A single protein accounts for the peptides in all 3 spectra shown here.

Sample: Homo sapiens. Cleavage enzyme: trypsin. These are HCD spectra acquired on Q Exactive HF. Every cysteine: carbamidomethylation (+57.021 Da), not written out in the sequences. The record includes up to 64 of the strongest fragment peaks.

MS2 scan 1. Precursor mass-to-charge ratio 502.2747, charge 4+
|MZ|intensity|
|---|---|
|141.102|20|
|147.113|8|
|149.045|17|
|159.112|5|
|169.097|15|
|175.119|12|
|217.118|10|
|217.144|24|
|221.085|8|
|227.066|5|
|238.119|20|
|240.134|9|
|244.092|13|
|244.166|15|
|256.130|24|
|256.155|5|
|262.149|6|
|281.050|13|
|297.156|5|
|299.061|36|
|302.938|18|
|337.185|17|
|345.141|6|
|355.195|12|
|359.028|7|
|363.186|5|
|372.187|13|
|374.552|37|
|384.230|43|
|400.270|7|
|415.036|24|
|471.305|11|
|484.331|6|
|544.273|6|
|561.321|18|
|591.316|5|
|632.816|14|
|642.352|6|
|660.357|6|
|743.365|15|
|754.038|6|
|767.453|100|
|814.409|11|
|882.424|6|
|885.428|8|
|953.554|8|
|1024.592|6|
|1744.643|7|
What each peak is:
767.453 → y7
384.230 → y7^2
374.552 → y11^3
256.130 → internal-PAS
141.102 → internal-AP-CO
238.119 → internal-PAS-H2O
561.321 → y11^2
743.365 → b7
169.097 → internal-AP
372.187 → b7^2
244.092 → b2
355.195 → internal-PASV
175.119 → y1
814.409 → b8
471.305 → y4
240.134 → internal-AAP
953.554 → y9
400.270 → y3
1024.592 → y10
345.141 → b3
544.273 → b5
297.156 → internal-PAQ
227.066 → b2-NH3
363.186 → b7-H2O^2
Likeliest peptide: DQTKAQAAAPASVPAQAPKR, confident, 99%

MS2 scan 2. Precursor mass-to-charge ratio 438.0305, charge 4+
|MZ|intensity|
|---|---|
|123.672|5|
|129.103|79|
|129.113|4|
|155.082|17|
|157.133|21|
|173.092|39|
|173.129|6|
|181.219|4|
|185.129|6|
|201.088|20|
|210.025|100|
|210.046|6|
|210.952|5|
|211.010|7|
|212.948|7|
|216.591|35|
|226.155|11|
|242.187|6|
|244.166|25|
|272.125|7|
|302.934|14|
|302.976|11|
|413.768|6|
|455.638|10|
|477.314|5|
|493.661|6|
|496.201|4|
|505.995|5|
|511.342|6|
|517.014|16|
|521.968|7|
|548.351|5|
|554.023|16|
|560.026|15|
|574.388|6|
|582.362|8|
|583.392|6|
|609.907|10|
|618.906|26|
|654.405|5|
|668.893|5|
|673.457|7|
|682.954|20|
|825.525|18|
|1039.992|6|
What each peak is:
129.103 → y1-H2O
173.092 → a2
618.906 → y11^2
244.166 → y2
682.954 → y12^2
201.088 → b2
825.525 → y7
517.014 → y14^3
560.026 → y15^3
226.155 → y2-H2O
609.907 → y11-H2O^2
455.638 → y12^3
582.362 → y5-H2O
272.125 → b3
583.392 → y10^2
574.388 → y10-H2O^2
477.314 → y8^2
Likeliest peptide: AEAIKALVKPKEVKPK, confident, 99%

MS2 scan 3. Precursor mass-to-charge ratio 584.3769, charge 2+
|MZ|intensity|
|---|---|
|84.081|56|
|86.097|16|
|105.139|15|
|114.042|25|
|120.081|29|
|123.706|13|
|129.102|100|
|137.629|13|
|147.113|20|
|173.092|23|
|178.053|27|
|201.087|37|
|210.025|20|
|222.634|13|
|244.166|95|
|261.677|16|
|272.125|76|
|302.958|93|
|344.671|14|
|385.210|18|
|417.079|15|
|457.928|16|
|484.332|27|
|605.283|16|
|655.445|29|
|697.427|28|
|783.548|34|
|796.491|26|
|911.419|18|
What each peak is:
129.102 → y1-H2O
244.166 → y2
272.125 → b3
84.081 → imm(K-NH3)
201.087 → b2
783.548 → y7
655.445 → y6
697.427 → b7
484.332 → y9^2
796.491 → b8
173.092 → a2
147.113 → y1
385.210 → b4
86.097 → imm(L/I)
Likeliest peptide: AEAIKALVKPK, confident, 99%

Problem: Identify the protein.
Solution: Large ribosomal subunit protein eL29 (RPL29, P47914).

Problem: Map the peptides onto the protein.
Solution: AEAIKALVKPK (69-79), AEAIKALVKPKEVKPK (69-84), DQTKAQAAAPASVPAQAPKR (131-150).

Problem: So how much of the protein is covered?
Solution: They cover 23% of the protein, 36 of its 159 residues.